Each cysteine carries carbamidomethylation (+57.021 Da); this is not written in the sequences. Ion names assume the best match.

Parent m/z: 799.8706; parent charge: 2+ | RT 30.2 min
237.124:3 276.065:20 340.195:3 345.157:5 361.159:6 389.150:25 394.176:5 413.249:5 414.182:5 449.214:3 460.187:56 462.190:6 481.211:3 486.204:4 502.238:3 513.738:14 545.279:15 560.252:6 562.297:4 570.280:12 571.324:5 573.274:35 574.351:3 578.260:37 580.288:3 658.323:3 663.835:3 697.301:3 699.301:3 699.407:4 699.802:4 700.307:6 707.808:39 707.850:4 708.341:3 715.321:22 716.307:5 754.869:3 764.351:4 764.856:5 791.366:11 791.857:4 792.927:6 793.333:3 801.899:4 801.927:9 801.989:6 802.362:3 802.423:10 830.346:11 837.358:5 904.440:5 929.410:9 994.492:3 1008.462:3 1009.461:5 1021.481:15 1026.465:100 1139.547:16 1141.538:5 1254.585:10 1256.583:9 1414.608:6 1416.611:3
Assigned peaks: 394.176: y3 | 481.211: y4 | 578.260: y5 | 715.321: y6 | 830.346: y7 | 929.410: y8 | 1026.465: y9 | 513.738: y9 2+ | 1139.547: y10 | 570.280: y10 2+ | 1254.585: y11 | 1414.608: y12 | 707.808: y12 2+ | 764.351: y13 2+ | 345.157: b3 | 460.187: b4 | 573.274: b5 | 1021.481: b9 | 560.252: y5-H2O | 697.301: y6-H2O | 1008.462: y9-H2O | 699.301: y12-NH3 2+ | 502.238: b9-H2O 2+ | 545.279: a5 | 791.366: parent-NH3 2+ | 276.065: internal CD | 389.150: internal ICD | 449.214: internal PVDH | 486.204: internal CDLP | 699.802: y12-NH3 2+ M+1 | 700.307: y12-NH3 2+ M+2 | 764.856: y13 2+ M+1
Peptide call: AICDLPVDHPSCSK
P(correct): 0.99
Calculated monoisotopic mass: 1597.7229 Da
Precursor mass error: +2.4 ppm
Backbone bonds with an ion: 11 of 13
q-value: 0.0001
Neutral mass: 1597.727 Da

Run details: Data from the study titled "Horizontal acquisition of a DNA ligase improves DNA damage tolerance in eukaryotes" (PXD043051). Taxonomy: Adineta vaga. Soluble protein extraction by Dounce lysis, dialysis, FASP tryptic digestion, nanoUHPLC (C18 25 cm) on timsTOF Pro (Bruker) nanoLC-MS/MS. Conditions of this sample: material: whole animal soluble protein extract. Digestion of the proteins employed trypsin. Spectra were acquired on timsTOF Pro.